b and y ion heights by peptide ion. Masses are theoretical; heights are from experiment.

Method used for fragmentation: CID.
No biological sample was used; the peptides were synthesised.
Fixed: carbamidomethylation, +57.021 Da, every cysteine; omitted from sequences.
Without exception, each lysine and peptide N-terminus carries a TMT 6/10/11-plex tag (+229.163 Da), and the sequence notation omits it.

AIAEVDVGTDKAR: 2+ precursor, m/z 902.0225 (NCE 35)
301.207	110	b1+
414.291	150	b2+
485.328	110	b3+
488.293	90	y7++
595.341	30	y9++
603.414	599	y3+
614.371	280	b4+
695.380	20	y11++
713.440	160	b5+
718.441	30	y4+
751.922	70	y12++
779.448	20	b11++
814.967	70	b12++
819.489	70	y5+
828.466	999	b6+
876.510	160	y6+
927.535	110	b7+
975.578	889	y7+
984.556	30	b8+
1085.604	20	b9+
1090.605	210	y8+
1189.674	170	y9+
1200.631	440	b10+
1318.716	110	y10+
1389.754	220	y11+
1502.838	140	y12+
1557.889	30	b11+
1628.926	80	b12+

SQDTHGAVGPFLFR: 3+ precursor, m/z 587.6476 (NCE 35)
175.119	10	y1+
317.202	10	b1+
322.187	20	y2+
340.200	10	y5++
368.711	30	y6++
399.701	270	b5++
428.212	569	b6++
435.271	20	y3+
445.261	20	b2+
463.730	789	b7++
482.274	20	y9++
513.264	280	b8++
541.775	160	b9++
550.804	190	y10++
560.288	999	b3+
601.327	290	y11++
661.335	270	b4+
663.836	60	b11++
679.393	280	y5+
720.378	90	b12++
736.414	649	y6+
793.912	50	b13++
798.394	40	b5+
835.482	310	y7+
906.520	140	y8+
926.453	10	b7+
963.541	460	y9+

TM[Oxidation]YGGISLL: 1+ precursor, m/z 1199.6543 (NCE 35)
478.253	90	b2+
641.317	130	b3+
698.338	110	b4+
722.408	20	y7+
755.360	260	b5+
868.444	919	b6+
869.444	70	y8+
955.476	639	b7+
1068.560	999	b8+

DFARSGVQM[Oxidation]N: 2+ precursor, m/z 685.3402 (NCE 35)
280.096	95	y2+
345.197	761	b1+
481.766	95	b7++
492.266	190	b2+
545.796	476	b8++
563.303	190	b3+
564.245	48	y5+
619.313	999	b9++
651.277	95	y6+
719.404	143	b4+
807.378	95	y7+
863.457	48	b6+
878.415	95	y8+
962.526	285	b7+
1025.483	333	y9+
1090.584	143	b8+

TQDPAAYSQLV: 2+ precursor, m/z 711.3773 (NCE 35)
231.170	105	y2+
446.261	263	y4+
459.276	105	b2+
574.303	158	b3+
609.324	421	y5+
671.356	53	b4+
680.361	526	y6+
742.393	210	b5+
813.430	578	b6+
848.451	105	y8+
963.478	105	y9+
976.494	999	b7+
1063.526	158	b8+
1191.584	263	b9+

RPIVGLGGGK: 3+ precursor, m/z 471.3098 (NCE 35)
188.642	10	y1++
193.639	10	b1++
217.152	30	y2++
245.663	20	y3++
274.174	20	y4++
298.708	50	b3++
330.716	20	y5++
348.242	70	b4++
359.226	30	y6++
376.276	430	y1+
386.271	70	b1+
408.761	20	y7++
433.297	669	y2+
461.805	370	b7++
465.303	240	y8++
483.324	20	b2+
490.319	440	y3+
513.829	60	y9++
518.827	40	b9++
547.340	999	y4+
596.408	30	b3+
660.424	80	y5+
695.477	40	b4+
717.446	150	y6+
752.498	90	b5+
816.514	20	y7+
865.582	40	b6+
922.604	10	b7+
1026.651	10	y9+

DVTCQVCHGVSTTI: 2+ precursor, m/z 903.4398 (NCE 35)
345.197	80	b1+
444.266	30	b2+
545.313	40	b3+
577.319	10	y6+
615.284	240	b8++
643.795	829	b9++
693.329	999	b10++
705.344	50	b4+
714.378	140	y7+
731.345	20	y13++
736.845	250	b11++
787.369	90	b12++
833.402	200	b5+
837.893	170	b13++
874.409	110	y8+
932.471	320	b6+
973.477	30	y9+
1092.502	320	b7+
1229.560	210	b8+
1261.566	20	y11+
1286.582	30	b9+
1362.614	30	y12+
1385.650	30	b10+
1461.682	40	y13+

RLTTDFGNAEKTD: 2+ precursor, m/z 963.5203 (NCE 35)
386.271	20	b1+
592.350	100	y3+
600.403	20	b3+
613.299	20	y9++
701.451	40	b4+
714.346	10	y11++
721.393	40	y4+
770.888	20	y12++
792.430	50	y5+
816.478	849	b5+
846.478	160	b11++
897.002	290	b12++
906.473	999	y6+
1020.568	20	b7+
1110.563	689	y8+
1134.610	30	b8+
1205.648	20	b9+
1225.590	40	y9+
1326.637	20	y10+
1334.690	110	b10+
1427.685	10	y11+
1540.769	30	y12+